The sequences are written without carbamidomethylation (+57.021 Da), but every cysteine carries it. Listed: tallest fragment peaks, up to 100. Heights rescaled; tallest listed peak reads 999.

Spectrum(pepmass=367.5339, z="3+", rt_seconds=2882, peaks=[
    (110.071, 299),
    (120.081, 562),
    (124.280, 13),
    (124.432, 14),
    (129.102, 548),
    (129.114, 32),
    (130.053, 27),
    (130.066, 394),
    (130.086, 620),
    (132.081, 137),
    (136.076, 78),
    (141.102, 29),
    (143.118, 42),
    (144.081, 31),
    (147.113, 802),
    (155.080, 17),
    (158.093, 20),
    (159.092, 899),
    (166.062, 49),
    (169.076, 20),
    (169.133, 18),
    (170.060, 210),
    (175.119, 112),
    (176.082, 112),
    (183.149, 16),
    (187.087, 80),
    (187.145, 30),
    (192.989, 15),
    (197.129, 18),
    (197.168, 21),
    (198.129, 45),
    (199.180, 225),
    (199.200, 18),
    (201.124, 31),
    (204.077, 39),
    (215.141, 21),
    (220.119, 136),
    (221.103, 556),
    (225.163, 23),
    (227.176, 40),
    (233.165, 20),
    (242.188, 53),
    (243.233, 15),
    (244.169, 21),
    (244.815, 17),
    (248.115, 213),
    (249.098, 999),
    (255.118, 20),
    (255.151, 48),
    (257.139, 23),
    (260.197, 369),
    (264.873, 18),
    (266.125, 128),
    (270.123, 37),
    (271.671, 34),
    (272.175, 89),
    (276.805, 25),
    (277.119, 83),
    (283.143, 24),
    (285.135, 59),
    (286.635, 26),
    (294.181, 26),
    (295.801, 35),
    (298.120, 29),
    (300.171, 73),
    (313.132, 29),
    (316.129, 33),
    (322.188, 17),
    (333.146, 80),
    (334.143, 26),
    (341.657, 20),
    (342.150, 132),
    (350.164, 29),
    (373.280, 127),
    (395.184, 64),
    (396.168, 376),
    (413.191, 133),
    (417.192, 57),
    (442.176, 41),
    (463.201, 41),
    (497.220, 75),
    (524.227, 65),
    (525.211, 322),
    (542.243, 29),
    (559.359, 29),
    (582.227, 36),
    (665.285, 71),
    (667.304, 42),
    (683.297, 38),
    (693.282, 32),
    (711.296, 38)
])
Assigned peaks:
- 110.071: imm. H
- 120.081: imm. F
- 129.102: y1-H2O+
- 130.086: y1-NH3+
- 147.113: y1+
- 159.092: imm. W
- 187.145: y3++
- 199.180: internal LI-CO
- 227.176: internal LI
- 242.188: y2-H2O+
- 248.115: b2-H2O+
- 249.098: b2-NH3+
- 257.139: internal HF-CO
- 260.197: y2+
- 266.125: b2+
- 271.671: y4-NH3++
- 272.175: internal WL-CO
- 277.119: internal FE
- 285.135: internal HF
- 298.120: internal EW-H2O
- 300.171: internal WL
- 316.129: internal EW
- 373.280: y3+
- 395.184: b3-H2O+
- 396.168: b3-NH3+
- 413.191: b3+
- 524.227: b4-H2O+
- 525.211: b4-NH3+
- 542.243: b4+
- 559.359: y4+
- 711.296: b5-NH3+
Sequence: QHFEWLIK
Conf.: 99%
PTMs: none
Molecular formula: C54H77N13O12
Calculated mass: 1099.5815 Da
Explained intensity: 68%
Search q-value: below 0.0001
Source protein: Prolyl endopeptidase (PREP, A0A5F9D2C7)
Residues the ladder does not order: Q1-H2

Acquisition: The sample originates from Oryctolagus cuniculus. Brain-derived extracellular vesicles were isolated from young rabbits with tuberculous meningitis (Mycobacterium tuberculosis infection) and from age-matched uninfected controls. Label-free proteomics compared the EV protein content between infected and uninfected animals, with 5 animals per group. Sample conditions: material: brain-derived extracellular vesicles. Digestion protease: trypsin. The instrument in this experiment was Orbitrap Exploris 240.